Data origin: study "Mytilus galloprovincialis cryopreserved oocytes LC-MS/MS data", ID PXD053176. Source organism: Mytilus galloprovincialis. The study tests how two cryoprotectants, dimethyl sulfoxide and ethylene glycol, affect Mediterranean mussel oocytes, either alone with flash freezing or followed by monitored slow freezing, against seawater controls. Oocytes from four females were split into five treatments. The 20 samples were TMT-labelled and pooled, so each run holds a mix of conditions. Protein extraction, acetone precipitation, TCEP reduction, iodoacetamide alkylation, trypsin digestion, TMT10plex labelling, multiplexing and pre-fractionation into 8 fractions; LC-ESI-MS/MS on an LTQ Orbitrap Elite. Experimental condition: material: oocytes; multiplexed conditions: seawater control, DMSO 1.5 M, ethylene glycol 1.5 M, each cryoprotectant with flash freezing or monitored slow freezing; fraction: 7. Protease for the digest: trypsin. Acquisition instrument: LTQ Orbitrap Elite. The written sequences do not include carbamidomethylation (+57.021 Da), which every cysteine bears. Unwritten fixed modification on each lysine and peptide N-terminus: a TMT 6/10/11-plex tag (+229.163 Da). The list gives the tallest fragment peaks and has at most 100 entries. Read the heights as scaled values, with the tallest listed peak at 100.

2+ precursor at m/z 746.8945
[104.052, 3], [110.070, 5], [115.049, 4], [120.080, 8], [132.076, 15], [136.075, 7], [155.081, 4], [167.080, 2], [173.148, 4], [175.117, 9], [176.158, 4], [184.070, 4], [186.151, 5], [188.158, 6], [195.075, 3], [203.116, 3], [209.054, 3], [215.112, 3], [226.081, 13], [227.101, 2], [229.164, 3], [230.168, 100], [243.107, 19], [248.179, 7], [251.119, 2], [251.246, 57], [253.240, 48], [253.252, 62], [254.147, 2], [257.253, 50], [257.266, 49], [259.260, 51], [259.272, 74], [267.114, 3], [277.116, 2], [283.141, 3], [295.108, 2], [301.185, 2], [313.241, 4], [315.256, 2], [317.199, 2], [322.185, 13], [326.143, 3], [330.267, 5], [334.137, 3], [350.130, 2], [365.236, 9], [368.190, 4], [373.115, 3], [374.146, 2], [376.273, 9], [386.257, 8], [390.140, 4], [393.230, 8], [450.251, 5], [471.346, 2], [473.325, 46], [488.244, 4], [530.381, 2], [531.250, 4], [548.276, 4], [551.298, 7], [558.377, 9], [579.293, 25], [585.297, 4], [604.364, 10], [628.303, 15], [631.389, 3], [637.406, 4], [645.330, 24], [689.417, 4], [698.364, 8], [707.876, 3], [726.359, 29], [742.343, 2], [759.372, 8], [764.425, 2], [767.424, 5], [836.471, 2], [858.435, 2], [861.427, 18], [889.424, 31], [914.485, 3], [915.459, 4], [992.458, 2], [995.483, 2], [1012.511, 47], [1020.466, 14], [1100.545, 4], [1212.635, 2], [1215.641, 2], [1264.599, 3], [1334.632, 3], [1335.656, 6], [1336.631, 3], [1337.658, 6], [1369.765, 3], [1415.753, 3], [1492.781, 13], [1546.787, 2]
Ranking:
1. YGEFYMPK [confident, 99%]
Modifications: only the fixed ones
Formula: C66[13C]8H107N11[15N]2O17S
Share of listed intensity explained: 32%
Cleavages seen: 7 of 7
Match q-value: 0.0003
Taxon: Mytilus galloprovincialis
Peak identities: 376.273 -> y1; 473.325 -> y2; 604.364 -> y3; 767.424 -> y4; 914.485 -> y5; 393.230 -> b1; 450.251 -> b2; 579.293 -> b3; 726.359 -> b4; 889.424 -> b5; 1020.466 -> b6; 365.236 -> a1; 551.298 -> a3; 698.364 -> a4; 861.427 -> a5; 1492.781 -> parent; 104.052 -> imm M; 120.080 -> imm F; 136.075 -> imm Y; 230.168 -> whole tag